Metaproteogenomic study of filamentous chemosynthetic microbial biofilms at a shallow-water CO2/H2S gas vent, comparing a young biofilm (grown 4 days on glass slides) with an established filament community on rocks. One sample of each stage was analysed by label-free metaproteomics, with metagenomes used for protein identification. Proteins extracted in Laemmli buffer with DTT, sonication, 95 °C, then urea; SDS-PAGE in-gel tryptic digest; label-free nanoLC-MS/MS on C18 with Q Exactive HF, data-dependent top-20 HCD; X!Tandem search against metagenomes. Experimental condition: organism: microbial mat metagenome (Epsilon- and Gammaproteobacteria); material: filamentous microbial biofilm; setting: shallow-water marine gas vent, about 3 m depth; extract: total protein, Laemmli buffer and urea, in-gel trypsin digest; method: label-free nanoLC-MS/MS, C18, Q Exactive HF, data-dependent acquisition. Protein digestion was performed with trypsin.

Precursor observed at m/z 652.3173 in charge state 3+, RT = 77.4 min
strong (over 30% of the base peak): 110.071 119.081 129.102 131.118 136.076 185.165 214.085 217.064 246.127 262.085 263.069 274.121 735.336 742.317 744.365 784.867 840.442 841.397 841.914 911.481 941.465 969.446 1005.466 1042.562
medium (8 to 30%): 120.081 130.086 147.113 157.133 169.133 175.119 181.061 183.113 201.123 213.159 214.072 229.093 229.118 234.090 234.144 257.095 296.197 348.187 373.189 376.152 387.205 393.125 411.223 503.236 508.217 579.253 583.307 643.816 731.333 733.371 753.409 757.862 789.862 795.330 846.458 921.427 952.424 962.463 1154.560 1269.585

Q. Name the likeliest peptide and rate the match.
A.
  IC[Carbamidomethyl]LVEADGKQVYAC[Carbamidomethyl]NSK [0.99]

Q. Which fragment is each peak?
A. 147.113 y1; 234.144 y2; 348.187 y3; 508.217 y4; 579.253 y5; 742.317 y6; 969.446 y8; 1154.560 y10; 1269.585 y11; 735.336 y13 2+; 784.867 y14 2+; 921.427 y16 2+; 274.121 b2; 387.205 b3; 129.102 y1-H2O; 130.086 y1-NH3; 952.424 y8-NH3; 246.127 a2; 373.189 int C[Carbamidomethyl]LV; 136.076 imm. Y

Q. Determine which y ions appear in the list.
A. y1, y2, y3, y4, y5, y6, y8, y10, y11, y13, y14 and y16.

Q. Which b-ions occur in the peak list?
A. b2 and b3.

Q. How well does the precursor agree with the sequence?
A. The error is +0.6 ppm relative to the theoretical m/z of 652.3169.